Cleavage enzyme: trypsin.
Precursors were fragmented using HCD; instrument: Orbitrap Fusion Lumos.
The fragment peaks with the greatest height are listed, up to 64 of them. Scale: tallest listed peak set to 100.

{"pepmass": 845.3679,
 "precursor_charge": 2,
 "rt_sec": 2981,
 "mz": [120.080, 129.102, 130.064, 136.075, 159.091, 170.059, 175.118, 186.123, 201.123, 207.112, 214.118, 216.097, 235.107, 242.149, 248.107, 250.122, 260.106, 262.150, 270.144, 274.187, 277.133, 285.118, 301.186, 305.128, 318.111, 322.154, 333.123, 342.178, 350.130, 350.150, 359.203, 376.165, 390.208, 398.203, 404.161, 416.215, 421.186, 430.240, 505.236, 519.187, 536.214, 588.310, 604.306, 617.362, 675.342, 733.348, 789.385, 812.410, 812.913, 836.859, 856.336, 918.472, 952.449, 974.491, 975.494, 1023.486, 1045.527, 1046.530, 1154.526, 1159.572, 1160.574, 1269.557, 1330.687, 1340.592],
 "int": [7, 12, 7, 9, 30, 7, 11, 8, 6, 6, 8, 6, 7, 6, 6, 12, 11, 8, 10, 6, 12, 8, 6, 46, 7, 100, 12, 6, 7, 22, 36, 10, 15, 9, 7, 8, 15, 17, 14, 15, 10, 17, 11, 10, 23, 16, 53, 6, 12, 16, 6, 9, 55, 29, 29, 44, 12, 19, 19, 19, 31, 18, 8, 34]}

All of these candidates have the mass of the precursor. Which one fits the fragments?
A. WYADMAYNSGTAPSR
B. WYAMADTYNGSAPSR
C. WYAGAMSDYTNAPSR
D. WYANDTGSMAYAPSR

WYADMAYNSGTAPSR, candidate A. Matched ions (b and y): 15 for A, 9 for B, 8 for C and 8 for D.

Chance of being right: 99%
Assignments: immonium Y at 136.075 | immonium W at 159.091 | y1 at 175.118 | internal YA-CO at 207.112 | internal YA at 235.107 | y2 at 262.150 | internal TAP at 270.144 | internal ADM at 318.111 | a2 at 322.154 | y3-NH3 at 342.178 | b2 at 350.150 | y3 at 359.203 | b3 at 421.186 | y4 at 430.240 | b4 at 536.214 | y6 at 588.310 | y7 at 675.342 | y8 at 789.385 | p-NH3 2+ at 836.859 | y9 at 952.449 | y10 at 1023.486 | y11 at 1154.526 | y12 at 1269.557 | y13 at 1340.592